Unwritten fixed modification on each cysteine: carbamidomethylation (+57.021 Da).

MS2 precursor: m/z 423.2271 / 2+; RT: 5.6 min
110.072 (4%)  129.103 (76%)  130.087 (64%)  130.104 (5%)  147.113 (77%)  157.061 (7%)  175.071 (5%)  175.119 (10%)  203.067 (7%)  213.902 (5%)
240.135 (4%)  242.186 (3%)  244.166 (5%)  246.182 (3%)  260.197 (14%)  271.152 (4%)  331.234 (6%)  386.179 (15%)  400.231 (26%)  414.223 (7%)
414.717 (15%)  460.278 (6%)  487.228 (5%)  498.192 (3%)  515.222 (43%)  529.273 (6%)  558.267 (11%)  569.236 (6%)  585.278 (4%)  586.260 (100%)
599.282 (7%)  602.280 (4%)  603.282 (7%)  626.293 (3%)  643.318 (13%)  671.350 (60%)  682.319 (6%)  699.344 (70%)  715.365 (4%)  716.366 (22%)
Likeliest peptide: NRDEALK, probability 99%
Modifications: none
Calculated mass: 844.4403 Da
Precursor error: -0.7 ppm
Intensity explained: 80%
Bonds covered: 5 of 6
Observed mass: 844.440 Da
Annotation:
110.072 (4%) [?]  129.103 (76%) [y1-18]  130.087 (64%) [y1-17]  130.104 (5%) [?]  147.113 (77%) [y1]  157.061 (7%) [?]  175.071 (5%) [?]  175.119 (10%) [?]  203.067 (7%) [?]  213.902 (5%) [?]
240.135 (4%) [?]  242.186 (3%) [y2-18]  244.166 (5%) [?]  246.182 (3%) [?]  260.197 (14%) [y2]  271.152 (4%) [b2]  331.234 (6%) [y3]  386.179 (15%) [b3]  400.231 (26%) [?]  414.223 (7%) [prec-18^2+]
414.717 (15%) [prec-17^2+]  460.278 (6%) [y4]  487.228 (5%) [a4]  498.192 (3%) [b4-17]  515.222 (43%) [b4]  529.273 (6%) [?]  558.267 (11%) [a5]  569.236 (6%) [b5-17]  585.278 (4%) [?]  586.260 (100%) [b5]
599.282 (7%) [?]  602.280 (4%) [?]  603.282 (7%) [?]  626.293 (3%) [?]  643.318 (13%) [?]  671.350 (60%) [a6]  682.319 (6%) [b6-17]  699.344 (70%) [b6]  715.365 (4%) [?]  716.366 (22%) [?]

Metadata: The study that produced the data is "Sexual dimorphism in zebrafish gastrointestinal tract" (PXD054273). Derived from Danio rerio. Recorded for this sample: material: gastrointestinal tract. Proteolytic enzyme: trypsin. Spectra were recorded on Q Exactive HF using HCD fragmentation.